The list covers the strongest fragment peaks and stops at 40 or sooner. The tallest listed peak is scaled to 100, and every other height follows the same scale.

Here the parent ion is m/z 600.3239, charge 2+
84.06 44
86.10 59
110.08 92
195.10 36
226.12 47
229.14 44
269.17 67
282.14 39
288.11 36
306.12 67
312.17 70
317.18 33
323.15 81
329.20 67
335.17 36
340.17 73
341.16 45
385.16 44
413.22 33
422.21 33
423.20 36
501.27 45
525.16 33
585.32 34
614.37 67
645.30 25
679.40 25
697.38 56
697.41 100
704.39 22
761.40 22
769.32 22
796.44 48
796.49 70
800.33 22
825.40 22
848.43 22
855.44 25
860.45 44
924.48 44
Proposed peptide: NPQVM[Oxidation]IATPGR (confidence 90%)
Molecular formula: C50H86N16O16S
Backbone bonds with an ion: 4 of 10
Neutral mass: 1198.633 Da
Residues the ladder does not order: N1-Q3, A7-R11
Ion assignments:
| m/z | ion |
|---|---|
| 501.27 | y5 |
| 614.37 | y6 |
| 761.40 | y7 |
| 860.45 | y8 |
| 413.22 | y4-NH3 |
| 422.21 | b4-NH3 |

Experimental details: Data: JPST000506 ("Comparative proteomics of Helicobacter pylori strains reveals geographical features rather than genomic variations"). Sample conditions: organism: Helicobacter pylori. The peptides result from digestion with trypsin.